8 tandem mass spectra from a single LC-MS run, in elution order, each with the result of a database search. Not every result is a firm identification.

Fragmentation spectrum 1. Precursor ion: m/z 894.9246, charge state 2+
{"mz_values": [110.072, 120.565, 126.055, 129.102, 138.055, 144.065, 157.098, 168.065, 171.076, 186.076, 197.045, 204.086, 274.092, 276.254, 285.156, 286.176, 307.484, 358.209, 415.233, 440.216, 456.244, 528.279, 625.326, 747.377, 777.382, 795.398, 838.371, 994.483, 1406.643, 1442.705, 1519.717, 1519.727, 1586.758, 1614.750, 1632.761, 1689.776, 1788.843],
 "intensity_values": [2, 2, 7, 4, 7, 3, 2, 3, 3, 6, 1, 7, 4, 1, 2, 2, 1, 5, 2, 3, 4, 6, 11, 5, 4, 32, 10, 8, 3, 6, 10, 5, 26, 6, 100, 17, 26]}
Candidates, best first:
  VGP[Oxidation]P[Oxidation]GPSGNAGAP[Oxidation]GPP[Oxidation]GPGGK	0.75
Explained peaks: 358.209 is y_4+, 415.233 is y_5+, 528.279 is y_6+, 625.326 is y_7+, 795.398 is y_9+, 994.483 is y_12+, 1406.643 is y_17+, 1519.717 is y_18+, 1632.761 is y_19+, 1689.776 is y_20+, 157.098 is b_2+, 440.216 is b_5+, 1614.750 is y_19-H2O+, 129.102 is a_2+, 1788.843 is precursor+, 171.076 is int. GP[Oxidation]

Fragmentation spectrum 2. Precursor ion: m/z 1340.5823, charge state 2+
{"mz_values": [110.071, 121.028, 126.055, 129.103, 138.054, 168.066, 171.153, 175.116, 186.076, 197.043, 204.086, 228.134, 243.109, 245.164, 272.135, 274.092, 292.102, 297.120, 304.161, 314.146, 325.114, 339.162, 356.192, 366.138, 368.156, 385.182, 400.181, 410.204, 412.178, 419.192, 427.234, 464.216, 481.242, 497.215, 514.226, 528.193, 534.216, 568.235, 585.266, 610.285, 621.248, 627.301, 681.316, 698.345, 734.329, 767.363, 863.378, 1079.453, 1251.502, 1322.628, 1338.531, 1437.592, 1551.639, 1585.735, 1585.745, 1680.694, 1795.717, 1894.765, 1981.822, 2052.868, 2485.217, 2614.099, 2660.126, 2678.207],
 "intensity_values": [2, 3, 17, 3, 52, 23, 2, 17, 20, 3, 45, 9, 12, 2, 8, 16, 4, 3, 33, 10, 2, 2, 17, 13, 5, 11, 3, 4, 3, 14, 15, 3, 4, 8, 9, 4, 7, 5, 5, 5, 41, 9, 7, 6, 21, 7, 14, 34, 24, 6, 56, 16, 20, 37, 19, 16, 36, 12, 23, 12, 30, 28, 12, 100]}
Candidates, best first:
  INQAAEASVDENVSGDSEEISDDER at M+1	0.99
Modified residues: none | Molecular formula: C105H167N31O51 | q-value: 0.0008
Explained peaks: 175.116 is y_1+, 304.161 is y_2+, 419.192 is y_3+, 534.216 is y_4+, 621.248 is y_5+, 734.329 is y_6+, 863.378 is y_7+, 1079.453 is y_9+, 1251.502 is y_11+, 1338.531 is y_12+, 1437.592 is y_13+, 1551.639 is y_14+, 1680.694 is y_15+, 1795.717 is y_16+, 1894.765 is y_17+, 1981.822 is y_18+, 2052.868 is y_19+, 228.134 is b_2+, 356.192 is b_3+, 427.234 is b_4+, 627.301 is b_6+, 698.345 is b_7+, 339.162 is b_3-NH3+, 410.204 is b_4-NH3+, 481.242 is b_5-NH3+, 610.285 is b_6-NH3+, 681.316 is b_7-NH3+, 767.363 is b_8-H2O+, 243.109 is int. NQ, 314.146 is int. NQA, 385.182 is int. NQAA, 400.181 is int. QAAE

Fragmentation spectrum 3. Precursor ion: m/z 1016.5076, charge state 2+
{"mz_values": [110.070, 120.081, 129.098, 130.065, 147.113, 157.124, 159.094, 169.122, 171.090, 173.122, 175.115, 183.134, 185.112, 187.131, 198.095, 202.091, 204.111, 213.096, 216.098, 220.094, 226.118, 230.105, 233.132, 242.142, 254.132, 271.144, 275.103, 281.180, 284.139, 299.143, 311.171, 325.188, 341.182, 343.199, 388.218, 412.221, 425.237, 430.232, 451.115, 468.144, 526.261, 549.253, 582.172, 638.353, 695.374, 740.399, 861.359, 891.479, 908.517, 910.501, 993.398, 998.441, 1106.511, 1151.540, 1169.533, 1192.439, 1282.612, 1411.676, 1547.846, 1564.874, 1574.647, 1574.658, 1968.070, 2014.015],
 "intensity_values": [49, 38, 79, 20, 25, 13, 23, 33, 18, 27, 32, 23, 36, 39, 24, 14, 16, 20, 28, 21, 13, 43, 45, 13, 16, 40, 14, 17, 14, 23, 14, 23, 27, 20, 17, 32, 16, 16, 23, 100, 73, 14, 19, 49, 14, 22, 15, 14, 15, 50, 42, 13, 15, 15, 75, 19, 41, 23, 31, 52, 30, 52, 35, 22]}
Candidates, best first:
  QTLVNVGLTLPDKANPC[Trioxidation]SN	0.40
Explained peaks: 220.094 is y_2+, 468.144 is y_4+, 993.398 is y_9+, 343.199 is b_3+, 1564.874 is b_15+, 451.115 is y_4-NH3+, 325.188 is b_3-H2O+, 425.237 is b_4-NH3+, 638.353 is b_6-NH3+, 695.374 is b_7-NH3+, 908.517 is b_9-H2O+, 1547.846 is b_15-NH3+, 341.182 is int. PDK, 412.221 is int. PDKA, 526.261 is int. PDKAN

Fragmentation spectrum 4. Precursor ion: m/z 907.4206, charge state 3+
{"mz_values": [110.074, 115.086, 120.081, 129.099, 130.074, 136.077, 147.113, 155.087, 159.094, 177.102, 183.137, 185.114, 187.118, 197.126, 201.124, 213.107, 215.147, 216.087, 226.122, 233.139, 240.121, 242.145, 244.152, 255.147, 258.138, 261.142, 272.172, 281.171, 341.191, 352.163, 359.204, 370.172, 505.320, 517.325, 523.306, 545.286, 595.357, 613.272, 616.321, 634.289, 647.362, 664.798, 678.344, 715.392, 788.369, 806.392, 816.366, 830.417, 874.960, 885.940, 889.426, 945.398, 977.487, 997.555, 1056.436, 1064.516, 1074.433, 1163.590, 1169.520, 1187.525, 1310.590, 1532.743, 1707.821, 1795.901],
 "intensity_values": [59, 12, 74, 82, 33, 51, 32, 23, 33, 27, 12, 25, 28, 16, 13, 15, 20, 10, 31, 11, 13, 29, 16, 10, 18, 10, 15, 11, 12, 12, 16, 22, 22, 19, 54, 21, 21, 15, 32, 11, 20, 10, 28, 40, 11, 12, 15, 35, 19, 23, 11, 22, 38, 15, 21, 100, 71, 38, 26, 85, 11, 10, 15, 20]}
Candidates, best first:
  ETTEAFHEEIPGSQVSFDVAWSPR at M+1	0.90
  ETTEAFHEEIPGSQ[Deamidated]VSFDVAWSPR	0.10
The 1 Da shift has two readings: isotope or deamidation.
Modified residues: none | Molecular formula: C121H175N31O41 | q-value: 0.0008
Explained peaks (best match): 272.172 is y_2+, 359.204 is y_3+, 545.286 is y_4+, 616.321 is y_5+, 715.392 is y_6+, 830.417 is y_7+, 977.487 is y_8+, 1064.516 is y_9+, 1163.590 is y_10+, 1532.743 is y_14+, 945.398 is b_8+, 1074.433 is b_9+, 1187.525 is b_10+, 255.147 is y_2-NH3+, 341.191 is y_3-H2O+, 1056.436 is b_9-H2O+, 1169.520 is b_10-H2O+, 370.172 is int. PGSQ, 110.074 is H immonium, 120.081 is F immonium, 159.094 is W immonium

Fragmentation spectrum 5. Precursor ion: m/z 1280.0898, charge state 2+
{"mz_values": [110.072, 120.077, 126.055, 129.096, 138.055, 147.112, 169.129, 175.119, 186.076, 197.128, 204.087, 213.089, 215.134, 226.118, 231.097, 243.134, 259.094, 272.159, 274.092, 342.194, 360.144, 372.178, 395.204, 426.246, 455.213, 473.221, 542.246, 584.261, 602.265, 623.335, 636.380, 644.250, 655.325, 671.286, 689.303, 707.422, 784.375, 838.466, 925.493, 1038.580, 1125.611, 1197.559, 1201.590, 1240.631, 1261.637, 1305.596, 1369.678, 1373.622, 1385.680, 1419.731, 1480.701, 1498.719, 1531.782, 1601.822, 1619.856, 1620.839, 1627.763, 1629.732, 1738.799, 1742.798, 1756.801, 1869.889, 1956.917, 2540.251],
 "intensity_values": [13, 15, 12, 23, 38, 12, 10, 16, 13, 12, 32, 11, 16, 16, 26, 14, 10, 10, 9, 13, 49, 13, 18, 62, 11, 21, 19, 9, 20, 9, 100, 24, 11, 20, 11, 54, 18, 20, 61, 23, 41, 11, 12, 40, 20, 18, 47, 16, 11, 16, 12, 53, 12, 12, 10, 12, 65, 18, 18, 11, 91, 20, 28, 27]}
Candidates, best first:
  TEELESIEEEEDSLSMAPLPGPR at M+1	0.99
Modified residues: none | Molecular formula: C107H172N26O44S | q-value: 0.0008
Explained peaks: 175.119 is y_1+, 426.246 is y_4+, 636.380 is y_6+, 707.422 is y_7+, 838.466 is y_8+, 925.493 is y_9+, 1038.580 is y_10+, 1125.611 is y_11+, 1240.631 is y_12+, 1369.678 is y_13+, 1498.719 is y_14+, 1627.763 is y_15+, 1756.801 is y_16+, 1869.889 is y_17+, 1956.917 is y_18+, 231.097 is b_2+, 360.144 is b_3+, 473.221 is b_4+, 602.265 is b_5+, 689.303 is b_6+, 1480.701 is y_14-H2O+, 1738.799 is y_16-H2O+, 213.089 is b_2-H2O+, 455.213 is b_4-H2O+, 584.261 is b_5-H2O+, 671.286 is b_6-H2O+, 784.375 is b_7-H2O+, 243.134 is int. EL, 259.094 is int. EE, 372.178 is int. EEL

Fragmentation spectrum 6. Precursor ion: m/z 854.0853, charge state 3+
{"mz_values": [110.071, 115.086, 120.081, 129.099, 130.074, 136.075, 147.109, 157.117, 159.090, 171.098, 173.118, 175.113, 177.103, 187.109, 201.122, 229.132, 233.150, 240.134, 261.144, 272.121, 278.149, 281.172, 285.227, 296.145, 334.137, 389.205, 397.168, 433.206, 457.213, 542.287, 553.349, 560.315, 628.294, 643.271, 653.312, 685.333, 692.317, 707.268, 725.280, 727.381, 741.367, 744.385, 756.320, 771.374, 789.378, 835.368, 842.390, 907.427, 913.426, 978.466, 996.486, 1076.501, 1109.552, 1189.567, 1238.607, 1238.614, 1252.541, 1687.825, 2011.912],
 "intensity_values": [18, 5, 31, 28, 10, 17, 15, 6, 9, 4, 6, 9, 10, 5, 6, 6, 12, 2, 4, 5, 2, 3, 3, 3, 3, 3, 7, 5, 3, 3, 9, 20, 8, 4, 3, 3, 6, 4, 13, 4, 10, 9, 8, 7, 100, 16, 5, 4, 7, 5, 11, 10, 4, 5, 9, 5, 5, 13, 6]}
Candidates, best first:
  RMPQDLPSALEMLYADHNEISK at M+2	0.90
Modified residues: none | Molecular formula: C110H176N30O36S2 | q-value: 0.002
Explained peaks: 147.109 is y_1+, 727.381 is y_6+, 842.390 is y_7+, 913.426 is y_8+, 457.213 is y_8++, 1076.501 is y_9+, 1189.567 is y_10+, 628.294 is b_5+, 741.367 is b_6+, 996.486 is b_9+, 1109.552 is b_10+, 1238.614 is b_11+, 685.333 is b_12++, 978.466 is b_9-H2O+, 907.427 is b_16-H2O++, 110.071 is H immonium, 136.075 is Y immonium

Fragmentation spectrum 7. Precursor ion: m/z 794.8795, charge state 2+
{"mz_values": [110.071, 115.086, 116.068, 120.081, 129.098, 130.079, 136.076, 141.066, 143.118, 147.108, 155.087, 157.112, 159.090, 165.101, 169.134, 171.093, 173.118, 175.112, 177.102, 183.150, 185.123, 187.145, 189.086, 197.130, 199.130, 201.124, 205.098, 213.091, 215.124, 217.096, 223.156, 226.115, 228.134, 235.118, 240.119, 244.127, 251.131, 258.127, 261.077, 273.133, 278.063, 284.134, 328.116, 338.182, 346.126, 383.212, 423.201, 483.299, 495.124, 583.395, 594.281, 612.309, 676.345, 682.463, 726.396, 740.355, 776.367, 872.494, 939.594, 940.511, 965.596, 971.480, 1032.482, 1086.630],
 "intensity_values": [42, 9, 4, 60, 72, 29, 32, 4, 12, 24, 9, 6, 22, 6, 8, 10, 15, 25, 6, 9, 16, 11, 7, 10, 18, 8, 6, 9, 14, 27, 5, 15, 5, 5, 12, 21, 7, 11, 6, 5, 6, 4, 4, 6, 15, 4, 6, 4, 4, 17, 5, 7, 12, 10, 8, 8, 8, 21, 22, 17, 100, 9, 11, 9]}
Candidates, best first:
  TDEC[Methylthio]Q[Deamidated]PWVLPVVR	0.45
  TDEC[Methylthio]QPWVLPVVR at M+1	0.25
The 1 Da shift has two readings: isotope or deamidation.
Explained peaks (best match): 583.395 is y_5+, 682.463 is y_6+, 965.596 is y_8+, 483.299 is y_8++, 346.126 is b_3+, 495.124 is b_4+, 328.116 is b_3-H2O+, 189.086 is a_2+, 159.090 is W immonium

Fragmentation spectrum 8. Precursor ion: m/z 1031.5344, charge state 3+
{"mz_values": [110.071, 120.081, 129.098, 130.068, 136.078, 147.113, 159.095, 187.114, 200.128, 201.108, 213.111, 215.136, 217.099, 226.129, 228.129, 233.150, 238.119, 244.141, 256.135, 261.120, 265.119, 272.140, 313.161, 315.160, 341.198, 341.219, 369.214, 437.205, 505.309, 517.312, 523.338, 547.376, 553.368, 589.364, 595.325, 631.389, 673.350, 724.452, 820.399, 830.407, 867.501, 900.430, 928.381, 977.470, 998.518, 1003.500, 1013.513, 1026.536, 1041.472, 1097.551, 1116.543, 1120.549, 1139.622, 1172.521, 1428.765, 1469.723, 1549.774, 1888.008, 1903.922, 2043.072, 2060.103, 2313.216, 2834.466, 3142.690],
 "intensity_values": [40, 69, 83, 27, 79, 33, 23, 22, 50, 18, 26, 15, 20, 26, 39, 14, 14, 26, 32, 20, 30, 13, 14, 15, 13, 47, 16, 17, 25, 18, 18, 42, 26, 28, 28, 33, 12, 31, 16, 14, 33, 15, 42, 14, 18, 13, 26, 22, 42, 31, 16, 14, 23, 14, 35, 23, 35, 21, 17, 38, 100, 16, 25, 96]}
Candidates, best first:
  NIILEEGKEILVGDVGESVDDPYLTFVK at M+1	0.90
Modified residues: none | Molecular formula: C140H223N31O47 | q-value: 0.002
Explained peaks: 147.113 is y_1+, 867.501 is y_7+, 1097.551 is y_9+, 1469.723 is y_13+, 341.219 is b_3+, 1026.536 is b_9+, 1139.622 is b_10+, 589.364 is y_5-H2O+, 120.081 is F immonium, 136.078 is Y immonium

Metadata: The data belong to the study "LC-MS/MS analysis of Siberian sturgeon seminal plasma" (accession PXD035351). The sample was prepared from Acipenser baerii. Protease used: trypsin. Spectra were acquired on Orbitrap Exploris 480.